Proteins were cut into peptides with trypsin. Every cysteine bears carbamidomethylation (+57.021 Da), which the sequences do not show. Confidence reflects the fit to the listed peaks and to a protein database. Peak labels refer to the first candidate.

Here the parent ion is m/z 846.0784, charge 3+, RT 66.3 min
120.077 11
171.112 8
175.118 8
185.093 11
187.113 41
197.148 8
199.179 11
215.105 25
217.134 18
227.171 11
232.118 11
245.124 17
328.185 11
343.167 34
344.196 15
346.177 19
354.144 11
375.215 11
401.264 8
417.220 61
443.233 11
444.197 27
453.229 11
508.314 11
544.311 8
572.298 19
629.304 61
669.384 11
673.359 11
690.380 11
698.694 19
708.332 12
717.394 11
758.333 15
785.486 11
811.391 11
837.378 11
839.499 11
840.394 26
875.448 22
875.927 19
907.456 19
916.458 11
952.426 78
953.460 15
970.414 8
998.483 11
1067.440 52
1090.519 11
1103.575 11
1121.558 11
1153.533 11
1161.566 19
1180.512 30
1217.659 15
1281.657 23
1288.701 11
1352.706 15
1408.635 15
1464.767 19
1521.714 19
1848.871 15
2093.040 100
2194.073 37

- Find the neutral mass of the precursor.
  Multiplying (m/z − 1.00728) by 3 gives a neutral mass of 2535.213 Da.

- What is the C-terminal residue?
  Arginine [R].

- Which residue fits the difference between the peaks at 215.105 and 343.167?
  Taking the difference yields 128.062, in agreement with glutamine (Q), residue mass 128.059.

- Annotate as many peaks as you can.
  y1 +R	175.118
y4 +GGQ	417.220
y6 +PD	629.304
y7 +E	758.333
y9 +GH	952.426
y10 +D	1067.440
y11 +L	1180.512
y13 +EV	1408.635
y14 +L	1521.714
y18^2	998.483
y19 +P	2093.040
y20 +T	2194.073
y21^2 +Q	1161.566
b2 +DV	215.105
b3 +Q	343.167
y17-NH3^2	916.458
prec-NH3^3	840.394
int. VVE	328.185
int. PFV	344.196
int. TPF	346.177

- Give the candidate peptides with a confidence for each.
  DVQTPFVVELEVLDGHEPDGGQR - 99%

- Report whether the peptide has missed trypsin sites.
  No missed cleavages.

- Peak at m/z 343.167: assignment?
  The ion b3 accounts for m/z 343.167: the first 3 residues (DVQ), charge 1+.

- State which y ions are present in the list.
  y1, y4, y6, y7, y9, y10, y11, y13, y14, y18, y19, y20 and y21.